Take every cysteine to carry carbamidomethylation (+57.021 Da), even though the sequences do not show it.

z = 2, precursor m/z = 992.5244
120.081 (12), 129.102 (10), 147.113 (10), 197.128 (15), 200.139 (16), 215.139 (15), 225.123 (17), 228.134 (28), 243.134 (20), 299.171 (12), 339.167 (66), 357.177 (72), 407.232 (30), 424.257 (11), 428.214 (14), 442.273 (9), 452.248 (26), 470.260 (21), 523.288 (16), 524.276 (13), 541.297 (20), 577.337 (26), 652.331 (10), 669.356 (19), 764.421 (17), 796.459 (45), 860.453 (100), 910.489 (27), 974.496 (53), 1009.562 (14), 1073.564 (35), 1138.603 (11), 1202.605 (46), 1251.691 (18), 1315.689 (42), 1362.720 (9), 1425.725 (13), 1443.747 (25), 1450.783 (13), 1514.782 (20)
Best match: ELNLAQLEVNPGEGIM(+15.99)LK
Match confidence: 99%
Calculated mass: 1983.0347 Da | Protein's organism: Danio rerio
Assigned peaks: 147.113 -> y1, 407.232 -> y3, 577.337 -> y5, 860.453 -> y8, 974.496 -> y9, 1073.564 -> y10, 1202.605 -> y11, 1315.689 -> y12, 1443.747 -> y13, 1514.782 -> y14, 243.134 -> b2, 357.177 -> b3, 470.260 -> b4, 541.297 -> b5, 669.356 -> b6, 129.102 -> y1-H2O, 796.459 -> y8-CH4SO, 1009.562 -> y10-CH4SO, 1138.603 -> y11-CH4SO, 1251.691 -> y12-CH4SO, 1450.783 -> y14-CH4SO, 225.123 -> b2-H2O, 339.167 -> b3-H2O, 452.248 -> b4-H2O, 523.288 -> b5-H2O, 524.276 -> b5-NH3, 652.331 -> b6-NH3, 215.139 -> a2, 200.139 -> internal LN-CO, 228.134 -> internal LN, 299.171 -> internal NLA

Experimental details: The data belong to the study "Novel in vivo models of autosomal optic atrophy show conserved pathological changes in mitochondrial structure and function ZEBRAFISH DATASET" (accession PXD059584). Species: Danio rerio. Sample conditions: material: larval heads. Peptides were produced with trypsin as the protease. The data come from Q Exactive. Fragments with a clear isotope pattern were recalculated as singly charged ions.